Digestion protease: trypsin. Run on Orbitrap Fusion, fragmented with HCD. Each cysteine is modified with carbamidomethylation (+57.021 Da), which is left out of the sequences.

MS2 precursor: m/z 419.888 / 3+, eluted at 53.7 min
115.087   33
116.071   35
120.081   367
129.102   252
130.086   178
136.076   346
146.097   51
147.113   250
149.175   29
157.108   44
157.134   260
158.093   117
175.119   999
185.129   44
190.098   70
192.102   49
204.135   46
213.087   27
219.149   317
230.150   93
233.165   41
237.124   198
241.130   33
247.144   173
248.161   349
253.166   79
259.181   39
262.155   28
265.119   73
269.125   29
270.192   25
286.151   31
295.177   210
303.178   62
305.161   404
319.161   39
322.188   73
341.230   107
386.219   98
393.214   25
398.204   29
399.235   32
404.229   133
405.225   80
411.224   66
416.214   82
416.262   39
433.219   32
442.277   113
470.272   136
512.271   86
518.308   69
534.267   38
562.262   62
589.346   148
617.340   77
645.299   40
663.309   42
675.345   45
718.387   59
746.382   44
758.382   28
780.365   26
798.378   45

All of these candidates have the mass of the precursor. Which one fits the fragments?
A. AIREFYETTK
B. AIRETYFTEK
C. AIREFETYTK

Candidate C.

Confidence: very strong, 99%
Fragment ions:
m/z 147.113: y1 +K
m/z 248.161: y2 +T
m/z 411.224: y3 +Y
m/z 512.271: y4 +T
m/z 185.129: b2 +AI
m/z 341.230: b3 +R
m/z 470.272: b4 +E
m/z 617.340: b5 +F
m/z 746.382: b6 +E
m/z 129.102: y1-H2O
m/z 130.086: y1-NH3
m/z 230.150: y2-H2O
m/z 116.071: y2-NH3(2+)
m/z 393.214: y3-H2O
m/z 157.134: a2
m/z 442.277: a4
m/z 589.346: a5
m/z 718.387: a6
m/z 399.235: IRE internal
m/z 433.219: REF internal
m/z 562.262: REFE internal
m/z 120.081: imm. F
m/z 136.076: imm. Y